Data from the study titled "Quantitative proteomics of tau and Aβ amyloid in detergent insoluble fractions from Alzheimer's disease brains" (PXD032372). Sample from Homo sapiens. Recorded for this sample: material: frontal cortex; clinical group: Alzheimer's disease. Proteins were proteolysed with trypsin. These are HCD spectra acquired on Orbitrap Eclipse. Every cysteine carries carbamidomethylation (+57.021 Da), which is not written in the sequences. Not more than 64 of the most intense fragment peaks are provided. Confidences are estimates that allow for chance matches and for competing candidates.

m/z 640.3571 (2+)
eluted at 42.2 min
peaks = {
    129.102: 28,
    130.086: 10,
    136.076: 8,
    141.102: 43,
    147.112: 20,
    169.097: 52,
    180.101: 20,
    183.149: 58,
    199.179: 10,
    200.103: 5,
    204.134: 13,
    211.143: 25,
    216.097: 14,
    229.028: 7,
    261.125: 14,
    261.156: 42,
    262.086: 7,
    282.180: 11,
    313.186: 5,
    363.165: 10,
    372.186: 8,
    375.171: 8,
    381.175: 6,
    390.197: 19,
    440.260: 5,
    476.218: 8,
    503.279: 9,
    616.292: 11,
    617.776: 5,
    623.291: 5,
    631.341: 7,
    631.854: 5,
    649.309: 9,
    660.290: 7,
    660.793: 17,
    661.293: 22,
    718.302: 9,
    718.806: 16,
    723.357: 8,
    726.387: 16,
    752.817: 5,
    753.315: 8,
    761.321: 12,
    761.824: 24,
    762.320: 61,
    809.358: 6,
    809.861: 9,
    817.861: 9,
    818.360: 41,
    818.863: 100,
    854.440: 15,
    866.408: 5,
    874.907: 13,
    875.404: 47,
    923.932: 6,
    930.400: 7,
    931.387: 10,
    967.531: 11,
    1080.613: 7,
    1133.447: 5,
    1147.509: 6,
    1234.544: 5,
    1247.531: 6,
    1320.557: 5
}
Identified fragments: 440.260: y4+ | 726.387: y7+ +GTQ | 854.440: y8+ +Q | 967.531: y9+ +L | 1080.613: y10+ +L | 200.103: b2+ +QA | 313.186: b3+ +L
Top candidate: QALLQGTQPAPR
Match confidence: 90%
Molecular formula: C55H94N18O17
Calculated mass: 1278.7044 Da
Mass error: -3.7 ppm
Taxon: Homo sapiens
Neutral mass: 1278.700 Da
Order not shown by the fragments: Q1-A2, G6-Q8, P9-R12